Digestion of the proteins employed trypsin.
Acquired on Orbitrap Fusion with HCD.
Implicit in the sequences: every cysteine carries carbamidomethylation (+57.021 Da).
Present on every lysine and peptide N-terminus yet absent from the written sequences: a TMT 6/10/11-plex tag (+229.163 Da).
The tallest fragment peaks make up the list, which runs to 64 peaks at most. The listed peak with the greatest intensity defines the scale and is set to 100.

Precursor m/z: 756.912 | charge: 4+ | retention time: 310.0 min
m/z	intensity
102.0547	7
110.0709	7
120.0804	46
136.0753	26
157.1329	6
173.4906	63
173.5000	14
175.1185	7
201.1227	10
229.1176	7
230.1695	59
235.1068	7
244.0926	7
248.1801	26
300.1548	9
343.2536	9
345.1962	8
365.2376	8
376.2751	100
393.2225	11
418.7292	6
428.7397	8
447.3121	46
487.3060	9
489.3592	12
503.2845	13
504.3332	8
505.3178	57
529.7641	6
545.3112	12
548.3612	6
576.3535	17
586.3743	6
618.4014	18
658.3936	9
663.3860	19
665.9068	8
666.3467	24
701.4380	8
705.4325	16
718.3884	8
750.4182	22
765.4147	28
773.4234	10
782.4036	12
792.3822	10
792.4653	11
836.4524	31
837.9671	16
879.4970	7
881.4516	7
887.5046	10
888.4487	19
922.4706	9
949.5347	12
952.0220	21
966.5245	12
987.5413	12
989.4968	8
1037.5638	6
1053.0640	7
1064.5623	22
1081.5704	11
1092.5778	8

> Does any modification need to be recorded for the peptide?
No, none to report.

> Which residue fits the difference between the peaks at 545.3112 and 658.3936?
A difference of 113.0824 is observed; it matches leucine or isoleucine (L/I), residue mass 113.0841.

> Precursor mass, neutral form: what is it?
3023.619 Da. Working: subtract the proton mass 1.00728 from the m/z, then multiply by 4.

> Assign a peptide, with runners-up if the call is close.
DLSIDDTSQIKVEAMGLSSEAK [confident]

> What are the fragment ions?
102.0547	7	imm. E
110.0709	7	n/a
120.0804	46	n/a
136.0753	26	n/a
157.1329	6	n/a
173.4906	63	n/a
173.5000	14	n/a
175.1185	7	n/a
201.1227	10	n/a
229.1176	7	n/a
230.1695	59	intact tag
235.1068	7	n/a
244.0926	7	n/a
248.1801	26	n/a
300.1548	9	internal-VEA
343.2536	9	n/a
345.1962	8	b1
365.2376	8	n/a
376.2751	100	y1
393.2225	11	n/a
418.7292	6	n/a
428.7397	8	n/a
447.3121	46	y2
487.3060	9	n/a
489.3592	12	n/a
503.2845	13	n/a
504.3332	8	n/a
505.3178	57	n/a
529.7641	6	n/a
545.3112	12	b3
548.3612	6	n/a
576.3535	17	y3
586.3743	6	internal-KVE
618.4014	18	n/a
658.3936	9	b4
663.3860	19	y4
665.9068	8	n/a
666.3467	24	n/a
701.4380	8	n/a
705.4325	16	n/a
718.3884	8	n/a
750.4182	22	y5
765.4147	28	n/a
773.4234	10	b5
782.4036	12	n/a
792.3822	10	n/a
792.4653	11	n/a
836.4524	31	n/a
837.9671	16	b11++
879.4970	7	n/a
881.4516	7	n/a
887.5046	10	b12++
888.4487	19	b6
922.4706	9	n/a
949.5347	12	n/a
952.0220	21	b13++
966.5245	12	n/a
987.5413	12	b14++
989.4968	8	b7
1037.5638	6	n/a
1053.0640	7	b15++
1064.5623	22	n/a
1081.5704	11	b16++
1092.5778	8	n/a

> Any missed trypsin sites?
Cleavage was missed after K11, for a total of 1.